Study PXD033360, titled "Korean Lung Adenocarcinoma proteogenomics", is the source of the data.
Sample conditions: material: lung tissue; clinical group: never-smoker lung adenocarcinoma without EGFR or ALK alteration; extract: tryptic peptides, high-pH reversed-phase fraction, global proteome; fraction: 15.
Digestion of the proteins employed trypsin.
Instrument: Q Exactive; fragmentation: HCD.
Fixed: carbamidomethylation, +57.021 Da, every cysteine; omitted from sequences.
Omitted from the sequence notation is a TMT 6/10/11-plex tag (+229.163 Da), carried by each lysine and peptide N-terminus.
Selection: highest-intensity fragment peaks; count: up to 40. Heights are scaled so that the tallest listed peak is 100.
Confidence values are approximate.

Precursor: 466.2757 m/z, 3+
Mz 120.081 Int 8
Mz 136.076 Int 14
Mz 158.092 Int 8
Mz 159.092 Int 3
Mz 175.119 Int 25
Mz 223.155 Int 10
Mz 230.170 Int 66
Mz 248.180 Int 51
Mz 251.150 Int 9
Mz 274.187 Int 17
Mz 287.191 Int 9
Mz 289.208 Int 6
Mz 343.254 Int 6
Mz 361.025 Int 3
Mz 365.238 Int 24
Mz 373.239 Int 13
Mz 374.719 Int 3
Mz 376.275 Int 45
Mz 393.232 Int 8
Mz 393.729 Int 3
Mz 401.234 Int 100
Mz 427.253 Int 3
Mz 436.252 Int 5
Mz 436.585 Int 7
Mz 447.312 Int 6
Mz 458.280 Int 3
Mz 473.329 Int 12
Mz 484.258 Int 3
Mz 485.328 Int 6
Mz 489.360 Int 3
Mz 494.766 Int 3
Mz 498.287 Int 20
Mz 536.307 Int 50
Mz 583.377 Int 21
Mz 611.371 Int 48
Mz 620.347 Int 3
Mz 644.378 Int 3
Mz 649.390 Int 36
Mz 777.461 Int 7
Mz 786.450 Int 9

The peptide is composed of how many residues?
Its length is 8 residues.

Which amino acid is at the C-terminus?
K = lysine.

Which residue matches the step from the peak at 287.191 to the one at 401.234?
The gap is 114.043, which matches asparagine (N), residue mass 114.043.

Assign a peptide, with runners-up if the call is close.
  GNPLHLCK: firm

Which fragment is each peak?
223.155	internal LH-CO
230.170	tag ion
251.150	internal LH
287.191	b1
373.239	a2
374.719	b5^2
376.275	y1
393.729	y4^2
401.234	b2
498.287	b3
536.307	y2
583.377	a4
611.371	b4
649.390	y3
786.450	y4

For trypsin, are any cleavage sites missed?
No.

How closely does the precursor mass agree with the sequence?
m/z (calc) = 466.2760; error = -0.7 ppm.

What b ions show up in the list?
b1, b2, b3, b4 and b5.

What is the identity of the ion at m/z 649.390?
Assignment for m/z 649.390: y3, i.e. the last 3 residues (LCK), charge 1+.